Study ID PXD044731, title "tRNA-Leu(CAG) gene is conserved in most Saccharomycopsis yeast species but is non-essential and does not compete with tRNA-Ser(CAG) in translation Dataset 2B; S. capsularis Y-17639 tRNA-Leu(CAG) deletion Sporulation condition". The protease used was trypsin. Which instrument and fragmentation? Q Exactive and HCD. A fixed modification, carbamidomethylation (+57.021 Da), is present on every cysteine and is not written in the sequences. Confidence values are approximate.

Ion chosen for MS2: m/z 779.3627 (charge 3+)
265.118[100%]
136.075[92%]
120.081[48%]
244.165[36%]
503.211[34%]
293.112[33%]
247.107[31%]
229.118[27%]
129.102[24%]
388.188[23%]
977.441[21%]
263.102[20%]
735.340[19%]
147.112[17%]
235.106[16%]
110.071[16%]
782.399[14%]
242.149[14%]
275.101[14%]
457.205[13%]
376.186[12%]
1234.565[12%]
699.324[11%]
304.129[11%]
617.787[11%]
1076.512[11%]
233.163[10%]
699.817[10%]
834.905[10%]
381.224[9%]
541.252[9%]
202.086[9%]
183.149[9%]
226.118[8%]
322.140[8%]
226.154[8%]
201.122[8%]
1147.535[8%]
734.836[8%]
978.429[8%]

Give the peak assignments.
147.112 = y1; 244.165 = y2; 381.224 = y3; 541.252 = y4; 735.340 = y6; 977.441 = y8; 1076.512 = y9; 1147.535 = y10; 1234.565 = y11; 617.787 = y11^2; 699.324 = y12^2; 734.836 = y13^2; 834.905 = y15^2; 293.112 = b2; 978.429 = b17^2; 129.102 = y1-18; 226.154 = y2-18; 275.101 = b2-18; 388.188 = b3-18; 503.211 = b4-18; 265.118 = a2; 201.122 = LS internal; 229.118 = LD internal; 235.106 = AY internal; 263.102 = DF internal; 304.129 = SAY-18 internal; 322.140 = SAY internal; 376.186 = LDF internal; 110.071 = immonium H; 120.081 = immonium F; 136.075 = immonium Y

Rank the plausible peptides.
EYLDFLSAYSAVNQGHCHPK
Confidence: very high, 99%

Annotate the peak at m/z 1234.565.
The peak at m/z 1234.565 is the ion y11, which here means the last 11 residues (SAVNQGHCHPK), charge 1+.